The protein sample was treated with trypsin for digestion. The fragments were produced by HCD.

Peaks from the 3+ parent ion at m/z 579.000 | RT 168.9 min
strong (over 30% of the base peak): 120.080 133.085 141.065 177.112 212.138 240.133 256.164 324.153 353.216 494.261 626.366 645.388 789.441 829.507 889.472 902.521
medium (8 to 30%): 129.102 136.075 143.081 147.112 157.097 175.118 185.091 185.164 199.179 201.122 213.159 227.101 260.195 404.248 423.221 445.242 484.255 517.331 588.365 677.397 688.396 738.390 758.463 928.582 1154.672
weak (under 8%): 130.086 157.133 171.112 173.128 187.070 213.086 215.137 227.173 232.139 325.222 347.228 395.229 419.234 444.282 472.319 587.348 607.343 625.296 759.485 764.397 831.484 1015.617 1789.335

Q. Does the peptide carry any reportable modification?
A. Yes: carbamylation on the N-terminus.

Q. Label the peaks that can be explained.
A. 129.102 is y1-H2O | 130.086 is y1-NH3 | 141.065 is b1 | 147.112 is y1 | 171.112 is int(VA) | 173.128 is int(SI-CO) | 185.164 is int(VI-CO) | 201.122 is int(SI) | 212.138 is a2 | 213.159 is int(VI) | 227.101 is int(PE) | 240.133 is b2 | 260.195 is y2 | 324.153 is int(PPE) | 325.222 is a3 | 347.228 is y3 | 353.216 is b3 | 404.248 is y4 | 423.221 is int(PPEV) | 484.255 is b4 | 494.261 is int(PPEVA) | 517.331 is y5 | 588.365 is y6 | 607.343 is int(PPEVAI) | 626.366 is y13^2 | 645.388 is y7 | 789.441 is y16-NH3^2 | 829.507 is y9 | 928.582 is y10 | 1154.672 is y12

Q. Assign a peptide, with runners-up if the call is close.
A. [Carbamyl]-PVIMPPEVAIGALGSIK (very likely)

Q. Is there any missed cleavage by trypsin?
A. Missed cleavages: none.